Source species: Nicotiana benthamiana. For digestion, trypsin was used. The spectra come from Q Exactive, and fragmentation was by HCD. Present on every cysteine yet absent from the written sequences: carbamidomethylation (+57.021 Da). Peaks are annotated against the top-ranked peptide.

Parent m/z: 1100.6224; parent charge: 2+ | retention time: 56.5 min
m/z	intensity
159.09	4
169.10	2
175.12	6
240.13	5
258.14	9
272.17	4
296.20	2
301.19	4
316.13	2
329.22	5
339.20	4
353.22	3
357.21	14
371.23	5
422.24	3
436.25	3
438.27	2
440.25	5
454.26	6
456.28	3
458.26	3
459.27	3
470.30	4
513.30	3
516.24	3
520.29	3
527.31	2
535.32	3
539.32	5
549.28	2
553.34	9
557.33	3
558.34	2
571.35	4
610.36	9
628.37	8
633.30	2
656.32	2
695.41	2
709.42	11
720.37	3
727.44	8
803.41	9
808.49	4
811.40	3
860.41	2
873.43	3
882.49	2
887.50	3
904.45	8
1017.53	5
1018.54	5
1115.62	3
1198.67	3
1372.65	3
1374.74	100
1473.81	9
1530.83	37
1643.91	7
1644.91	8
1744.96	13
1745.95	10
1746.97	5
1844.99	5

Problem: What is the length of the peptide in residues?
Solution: A total of 21 residues.

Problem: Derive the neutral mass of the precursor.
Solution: It is 2199.230 Da, since (m/z − 1.00728) × 2 gives that value.

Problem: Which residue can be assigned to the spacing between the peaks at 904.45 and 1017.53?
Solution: The two peaks differ by 113.08; this matches leucine or isoleucine (L/I), residue mass 113.08.

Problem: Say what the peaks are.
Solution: 175.12 is y1, 272.17 is y2, 520.29 is y4, 803.41 is y7, 904.45 is y8, 1017.53 is y9, 1374.74 is y12, 1473.81 is y13, 1530.83 is y14, 1643.91 is y15, 1744.96 is y16, 258.14 is b3, 357.21 is b4, 456.28 is b5, 557.33 is b6, 727.44 is b8, 169.10 is b2-H2O, 240.13 is b3-H2O, 339.20 is b4-H2O, 438.27 is b5-H2O, 539.32 is b6-H2O, 709.42 is b8-H2O, 808.49 is b9-H2O, 329.22 is a4, 371.23 is int. AVVT, 1018.54 is y9 M+1, 1644.91 is y15 M+1

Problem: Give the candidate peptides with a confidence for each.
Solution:
1. VSAVVTLGVPFLLTGPETFPR (prob. 99%)

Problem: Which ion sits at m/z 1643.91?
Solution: m/z 1643.91 is labelled y15, which refers to the last 15 residues (LGVPFLLTGPETFPR), charge 1+.